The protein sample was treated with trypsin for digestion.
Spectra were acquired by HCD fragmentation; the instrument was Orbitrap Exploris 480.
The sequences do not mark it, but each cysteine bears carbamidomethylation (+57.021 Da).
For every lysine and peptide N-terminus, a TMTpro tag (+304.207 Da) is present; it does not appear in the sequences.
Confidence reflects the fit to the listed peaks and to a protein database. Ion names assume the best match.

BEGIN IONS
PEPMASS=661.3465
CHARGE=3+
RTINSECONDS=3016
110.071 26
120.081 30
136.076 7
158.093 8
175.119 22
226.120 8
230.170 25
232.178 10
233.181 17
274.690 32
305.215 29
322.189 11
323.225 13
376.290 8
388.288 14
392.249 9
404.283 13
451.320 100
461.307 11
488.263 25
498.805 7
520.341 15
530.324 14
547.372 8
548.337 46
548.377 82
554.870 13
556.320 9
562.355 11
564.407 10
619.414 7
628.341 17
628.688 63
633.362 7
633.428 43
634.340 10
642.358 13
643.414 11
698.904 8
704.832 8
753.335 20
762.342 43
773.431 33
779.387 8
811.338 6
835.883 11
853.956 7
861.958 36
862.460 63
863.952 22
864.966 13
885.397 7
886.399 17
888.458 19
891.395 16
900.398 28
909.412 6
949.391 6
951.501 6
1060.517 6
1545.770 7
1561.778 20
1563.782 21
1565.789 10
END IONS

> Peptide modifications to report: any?
Modified: yes (phosphorylation on S10).

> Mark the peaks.
628.688 is p-H3PO4^3, 773.431 is y7-H3PO4, 120.081 is imm F, 305.215 is cleaved tag, 488.263 is y4-H3PO4, 175.119 is y1, 888.458 is y8-H3PO4, 642.358 is b7^2, 322.189 is y2, 392.249 is b1, 556.320 is b5^2, 158.093 is y1-NH3, 698.904 is b8^2, 498.805 is b4^2, 633.362 is b7-H2O^2, 1060.517 is y10-H3PO4

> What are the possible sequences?
SKGDDATLPS[Phospho]FR
Certainty: 0.98
Alternatives: nothing close